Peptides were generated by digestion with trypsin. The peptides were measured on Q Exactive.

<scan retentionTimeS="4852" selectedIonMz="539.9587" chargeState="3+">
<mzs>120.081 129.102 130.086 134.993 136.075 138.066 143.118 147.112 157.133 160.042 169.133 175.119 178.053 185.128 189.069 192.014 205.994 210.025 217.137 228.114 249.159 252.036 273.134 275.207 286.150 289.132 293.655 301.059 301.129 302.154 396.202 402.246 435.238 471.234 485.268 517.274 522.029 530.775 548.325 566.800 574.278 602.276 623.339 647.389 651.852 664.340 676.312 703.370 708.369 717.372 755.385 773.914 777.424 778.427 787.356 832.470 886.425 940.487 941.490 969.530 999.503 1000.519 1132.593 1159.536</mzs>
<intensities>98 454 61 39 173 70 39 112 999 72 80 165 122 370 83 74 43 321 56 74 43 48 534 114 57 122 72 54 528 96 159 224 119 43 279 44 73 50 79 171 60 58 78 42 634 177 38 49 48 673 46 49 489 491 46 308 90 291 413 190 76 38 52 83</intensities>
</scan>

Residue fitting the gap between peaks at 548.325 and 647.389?
A gap of 99.064 fits valine (V), residue mass 99.068.

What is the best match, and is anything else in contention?
1) ALMGLYHGQVLC[+57.0215]KK	99%

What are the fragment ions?
129.10: y_1-H2O | 130.09: y_1-NH3 | 136.08: Imm-Y | 147.11: y_1 | 157.13: a_2 | 185.13: b_2 | 189.07: int. MG | 275.21: y_2 | 289.13: int. C[+57.0215]K | 302.15: int. LMG | 435.24: y_3 | 471.23: int. GLYH | 485.27: y_8^2 | 548.33: y_4 | 566.80: y_9^2 | 623.34: y_10^2 | 647.39: y_5 | 651.85: y_11^2 | 717.37: y_12^2 | 773.91: y_13^2 | 832.47: y_7 | 969.53: y_8 | 1132.59: y_9
Likely interfering peptide: HYLFDVQR (2+), giving 175.12: y_1 | 301.13: b_2 | 402.25: y_3 | 517.27: y_4 | 664.34: y_5 | 676.31: b_5 | 777.42: y_6 | 940.49: y_7